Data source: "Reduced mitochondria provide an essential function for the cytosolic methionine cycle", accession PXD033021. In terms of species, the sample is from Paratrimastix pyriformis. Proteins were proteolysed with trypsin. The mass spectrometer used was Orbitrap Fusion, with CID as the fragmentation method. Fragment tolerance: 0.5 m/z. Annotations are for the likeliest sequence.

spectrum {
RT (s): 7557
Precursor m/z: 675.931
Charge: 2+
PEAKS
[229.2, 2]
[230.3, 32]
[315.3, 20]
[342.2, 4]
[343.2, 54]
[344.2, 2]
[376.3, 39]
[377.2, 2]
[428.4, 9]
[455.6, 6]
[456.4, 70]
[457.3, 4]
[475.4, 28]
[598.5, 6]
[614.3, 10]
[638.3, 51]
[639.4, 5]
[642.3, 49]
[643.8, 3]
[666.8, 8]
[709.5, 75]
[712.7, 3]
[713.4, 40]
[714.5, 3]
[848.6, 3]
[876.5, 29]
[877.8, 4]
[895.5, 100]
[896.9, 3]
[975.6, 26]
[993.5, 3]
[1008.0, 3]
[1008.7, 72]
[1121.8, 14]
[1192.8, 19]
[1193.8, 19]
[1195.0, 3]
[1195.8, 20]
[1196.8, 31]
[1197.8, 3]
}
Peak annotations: 315.3 -> a1, 343.2 -> b1, 376.3 -> y1, 377.2 -> y1 isotope, 428.4 -> a2, 456.4 -> b2, 475.4 -> y2, 614.3 -> a3, 638.3 -> y3, 639.4 -> y3 isotope, 642.3 -> b3, 666.8 -> p-H2O++, 709.5 -> y4, 713.4 -> b4, 714.5 -> b4 isotope, 848.6 -> a5, 876.5 -> b5, 895.5 -> y5, 975.6 -> b6, 1008.7 -> y6
Best match: [TMT6plex]-LLWAYVK[TMT6plex], very high
Mods: a TMT 6/10/11-plex tag on the N-terminus and a TMT 6/10/11-plex tag on K7
Elemental formula: C62[13C]8H109N11[15N]2O13
Monoisotopic mass: 1349.8477 Da
Bond coverage: 6 of 6
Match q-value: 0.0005
From protein: SWIB/MDM2 and DEK domain protein (PAPYR_3864, A0ABQ8UNX2)
Protein's organism: Paratrimastix pyriformis